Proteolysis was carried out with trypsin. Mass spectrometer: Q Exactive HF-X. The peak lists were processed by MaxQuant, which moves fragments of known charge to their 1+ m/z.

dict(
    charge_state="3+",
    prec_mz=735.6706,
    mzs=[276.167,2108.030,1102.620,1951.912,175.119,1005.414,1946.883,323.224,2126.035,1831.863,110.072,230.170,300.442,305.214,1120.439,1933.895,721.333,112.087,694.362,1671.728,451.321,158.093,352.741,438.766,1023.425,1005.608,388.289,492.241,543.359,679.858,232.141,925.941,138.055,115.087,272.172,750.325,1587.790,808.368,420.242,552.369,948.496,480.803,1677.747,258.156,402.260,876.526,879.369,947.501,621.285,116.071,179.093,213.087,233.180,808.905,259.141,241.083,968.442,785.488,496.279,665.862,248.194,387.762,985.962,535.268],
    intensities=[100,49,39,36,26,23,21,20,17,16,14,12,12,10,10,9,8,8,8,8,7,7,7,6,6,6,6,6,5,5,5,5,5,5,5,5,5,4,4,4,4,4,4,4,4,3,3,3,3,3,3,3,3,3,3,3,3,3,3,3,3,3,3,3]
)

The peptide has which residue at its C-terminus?
Arginine, written R.

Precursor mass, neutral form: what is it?
Computed: 2203.990 Da. Method: (m/z − 1.00728) × 3.

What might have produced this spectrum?
[+304.2071]-RVIENADGS[+79.9663]EEETDTR, near certain, 99%

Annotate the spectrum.
175.119 [y1], 276.167 [y2], 492.241 [y4], 621.285 [y5], 750.325 [y6], 879.369 [y7], 1102.620 [b7], 158.093 [y1-17], 258.156 [y2-18], 259.141 [y2-17], 1005.414 [y9-98], 1120.439 [y10-98], 543.359 [b2-17], 785.488 [b4-17], 1831.863 [b14-98], 112.087 [immonium R-17], 305.214 [cleaved tag]

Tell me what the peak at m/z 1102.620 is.
mz=1102.620; ion=b7; description=the first 7 residues (RVIENAD), charge 1+

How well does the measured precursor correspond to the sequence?
Expected m/z 735.6712; deviation -0.9 ppm.

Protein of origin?
Myosin-11 (MYH11, P35749), residues 1946 to 1961.